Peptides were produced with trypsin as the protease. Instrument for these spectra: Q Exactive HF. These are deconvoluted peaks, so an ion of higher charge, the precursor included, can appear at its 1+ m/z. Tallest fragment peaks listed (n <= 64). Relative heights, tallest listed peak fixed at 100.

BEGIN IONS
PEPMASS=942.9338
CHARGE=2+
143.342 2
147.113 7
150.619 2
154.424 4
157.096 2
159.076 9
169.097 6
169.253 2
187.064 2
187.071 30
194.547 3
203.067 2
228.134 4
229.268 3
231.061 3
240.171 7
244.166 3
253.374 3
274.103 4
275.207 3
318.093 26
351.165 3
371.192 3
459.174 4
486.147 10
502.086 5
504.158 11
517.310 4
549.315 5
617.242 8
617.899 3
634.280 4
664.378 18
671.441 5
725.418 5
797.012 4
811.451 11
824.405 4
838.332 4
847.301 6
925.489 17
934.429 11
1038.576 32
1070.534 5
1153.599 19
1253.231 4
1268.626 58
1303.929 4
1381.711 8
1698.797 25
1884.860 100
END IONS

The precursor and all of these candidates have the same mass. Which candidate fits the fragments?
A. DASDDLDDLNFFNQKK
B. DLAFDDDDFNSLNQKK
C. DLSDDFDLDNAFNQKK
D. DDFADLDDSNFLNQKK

The answer is DASDDLDDLNFFNQKK, option A. For the b and y ions, the match counts are 16 for A, 3 for B, 4 for C and 4 for D.

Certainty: 99%
Explained peaks: 147.11 = y1 | 159.08 = a2 | 187.07 = b2 | 203.07 = SD internal | 228.13 = LN internal | 231.06 = DD internal | 274.10 = b3 | 275.21 = y2 | 318.09 = SDD internal | 459.17 = DDLD internal | 486.15 = b5-H2O | 504.16 = b5 | 517.31 = y4 | 617.24 = b6 | 664.38 = y5 | 811.45 = y6 | 847.30 = b8 | 925.49 = y7 | 934.43 = prec-NH3²⁺ | 1038.58 = y8 | 1153.60 = y9 | 1268.63 = y10 | 1381.71 = y11 | 1698.80 = y14 | 1884.86 = prec